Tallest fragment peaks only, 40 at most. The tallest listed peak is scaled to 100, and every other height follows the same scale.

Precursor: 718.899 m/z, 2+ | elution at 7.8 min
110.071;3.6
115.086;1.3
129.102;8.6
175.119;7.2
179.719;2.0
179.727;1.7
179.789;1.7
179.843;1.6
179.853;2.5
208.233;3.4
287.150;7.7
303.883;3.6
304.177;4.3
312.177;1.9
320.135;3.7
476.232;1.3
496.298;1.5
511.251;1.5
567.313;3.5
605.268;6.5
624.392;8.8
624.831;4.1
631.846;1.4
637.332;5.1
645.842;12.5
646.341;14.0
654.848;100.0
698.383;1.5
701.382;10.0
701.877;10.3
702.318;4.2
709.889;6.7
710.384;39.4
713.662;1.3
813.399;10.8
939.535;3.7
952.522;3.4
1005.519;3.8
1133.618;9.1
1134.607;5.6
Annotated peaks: 624.392 y5, 939.535 y8 +SVE, 1133.618 y10 +GH, 567.313 y10^2, 304.177 b2 +FR, 813.399 b7, 511.251 b9^2 +HA, 645.842 b11^2 +LR, 129.102 y1-H2O, 287.150 b2-NH3, 637.332 b11-NH3^2, 709.889 precursor-H2O^2, 710.384 precursor-NH3^2, 110.071 immonium H, 646.341 b11^2 isotope
Call: FRGHSVEHALRK
Probability correct: 0.90
Modifications: none
Molecular formula: C63H101N23O16
Explained intensity: 43%
Protein: Heat shock 70 kDa protein 12A (HSPA12A, O43301)
Taxon: Homo sapiens
Measured neutral mass: 1435.783 Da
Residues whose order the peaks leave open: F1-R2, G3-H4, S5-E7, H8-A9, L10-R11

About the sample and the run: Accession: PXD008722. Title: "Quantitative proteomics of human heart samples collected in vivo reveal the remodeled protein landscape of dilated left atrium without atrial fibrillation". The sample originates from Homo sapiens. Sample conditions: material: right atrium biopsy; clinical group: mitral valve regurgitation; fraction: 7. Digestion protease: trypsin. The measurements used Q Exactive as the mass spectrometer and HCD for fragmentation.